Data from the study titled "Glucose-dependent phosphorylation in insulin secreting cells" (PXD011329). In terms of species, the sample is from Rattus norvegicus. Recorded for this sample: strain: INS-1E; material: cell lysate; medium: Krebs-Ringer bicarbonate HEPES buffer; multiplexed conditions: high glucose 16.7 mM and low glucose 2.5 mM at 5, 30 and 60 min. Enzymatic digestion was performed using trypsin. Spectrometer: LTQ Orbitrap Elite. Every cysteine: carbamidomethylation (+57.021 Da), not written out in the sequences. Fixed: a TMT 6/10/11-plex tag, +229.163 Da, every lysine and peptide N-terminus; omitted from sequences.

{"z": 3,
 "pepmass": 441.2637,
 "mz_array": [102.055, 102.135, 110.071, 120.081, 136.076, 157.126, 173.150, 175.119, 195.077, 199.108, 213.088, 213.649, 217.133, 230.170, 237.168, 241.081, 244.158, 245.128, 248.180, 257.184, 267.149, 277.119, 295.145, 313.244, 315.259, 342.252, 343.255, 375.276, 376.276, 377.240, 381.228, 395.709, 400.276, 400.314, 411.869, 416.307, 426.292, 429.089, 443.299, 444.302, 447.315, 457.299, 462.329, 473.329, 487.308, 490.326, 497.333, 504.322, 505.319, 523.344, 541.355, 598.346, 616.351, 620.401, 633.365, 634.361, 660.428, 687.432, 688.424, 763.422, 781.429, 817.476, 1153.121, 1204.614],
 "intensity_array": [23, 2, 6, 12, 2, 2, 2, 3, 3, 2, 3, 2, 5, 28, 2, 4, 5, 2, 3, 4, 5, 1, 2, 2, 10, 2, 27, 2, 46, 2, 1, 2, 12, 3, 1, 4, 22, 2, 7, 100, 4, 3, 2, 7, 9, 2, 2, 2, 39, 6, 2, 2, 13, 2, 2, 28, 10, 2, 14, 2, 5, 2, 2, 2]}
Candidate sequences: {"ITPFEEK": 0.99}
Mods: only the fixed ones
Precursor mass error: -0.2 ppm
Intensity explained: 78%
Bonds covered: 6 of 6
Precursor neutral mass: 1320.769 Da
Fragment ions: y(1)+ +K at 376.276 | y(2)+ +E at 505.319 | y(3)+ +E at 634.361 | y(4)+ +F at 781.429 | b(1)+ +I at 343.255 | b(2)+ +T at 444.302 | b(3)+ +P at 541.355 | b(4)+ +F at 688.424 | y(2)-H2O+ at 487.308 | y(2)-H2O++ at 244.158 | y(3)-H2O+ at 616.351 | y(4)-H2O+ at 763.422 | b(2)-H2O+ at 426.292 | b(3)-H2O+ at 523.344 | a(1)+ at 315.259 | a(2)+ at 416.307 | a(4)+ at 660.428 | internal-TP at 199.108 | internal-PF-CO at 217.133 | internal-PF at 245.128 | internal-FE at 277.119 | imm(E) at 102.055 | imm(F) at 120.081 | tag ion at 230.170